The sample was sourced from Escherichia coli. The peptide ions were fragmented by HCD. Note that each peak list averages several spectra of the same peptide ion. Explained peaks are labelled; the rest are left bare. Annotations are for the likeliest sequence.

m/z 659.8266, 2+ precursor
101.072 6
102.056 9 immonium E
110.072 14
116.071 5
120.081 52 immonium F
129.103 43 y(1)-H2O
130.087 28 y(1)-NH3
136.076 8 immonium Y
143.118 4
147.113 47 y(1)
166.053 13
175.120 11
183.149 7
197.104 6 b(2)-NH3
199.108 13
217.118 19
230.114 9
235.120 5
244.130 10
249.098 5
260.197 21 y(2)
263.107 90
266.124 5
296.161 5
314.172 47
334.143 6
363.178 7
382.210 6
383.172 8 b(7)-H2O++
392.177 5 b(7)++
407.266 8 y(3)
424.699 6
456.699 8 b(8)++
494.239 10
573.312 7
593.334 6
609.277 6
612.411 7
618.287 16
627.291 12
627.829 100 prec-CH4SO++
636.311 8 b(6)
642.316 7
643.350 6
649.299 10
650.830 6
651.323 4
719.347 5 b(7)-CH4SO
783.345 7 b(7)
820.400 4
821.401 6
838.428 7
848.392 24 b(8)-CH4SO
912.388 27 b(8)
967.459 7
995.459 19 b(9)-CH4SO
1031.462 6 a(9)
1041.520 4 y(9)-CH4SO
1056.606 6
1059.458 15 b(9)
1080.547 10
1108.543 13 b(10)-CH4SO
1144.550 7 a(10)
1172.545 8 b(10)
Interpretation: GRASYTM(ox)EFLK - 99%
PTMs: oxidation on M7
Intensity explained: 53%
Source protein: Elongation factor G (fusA, P0A6M8)
Taxon: Escherichia coli